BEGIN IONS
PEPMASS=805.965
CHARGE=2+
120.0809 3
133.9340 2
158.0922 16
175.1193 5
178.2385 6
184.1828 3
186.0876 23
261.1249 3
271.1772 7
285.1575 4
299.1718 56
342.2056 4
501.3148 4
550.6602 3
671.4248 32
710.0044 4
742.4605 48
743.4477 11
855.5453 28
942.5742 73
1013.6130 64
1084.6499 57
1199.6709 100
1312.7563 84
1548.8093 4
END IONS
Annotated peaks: 1199.6709 y12 | 1312.7563 y13 | 942.5742 y9 | 1013.6130 y10 | 1084.6499 y11 | 299.1718 b3 | 742.4605 y7 | 671.4248 y6 | 855.5453 y8 | 186.0876 b2 | 158.0922 a2 | 271.1772 a3 | 175.1193 y1 | 342.2056 LLD internal | 501.3148 y4 | 285.1575 GLN internal
Hits:
#1 NALLDAASIAGLNVLR, probability 0.99
PTMs: none
Calculated mass: 1609.9152 Da
Explained intensity: 94%
Bond coverage: 11 of 15
Source protein: 97 kDa heat shock protein isoform X1 (LOC113508321, A0A7E5X348)
Location: 157-172
Precursor neutral mass: 1609.915 Da
Order taken from the database: N1-A2, G11-L12, N13-L15

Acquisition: The study covers Spodoptera frugiperda and Trichoplusia ni. The digest was prepared with trypsin. Fragment m/z values are singly charged equivalents where a charge could be assigned, and as recorded otherwise.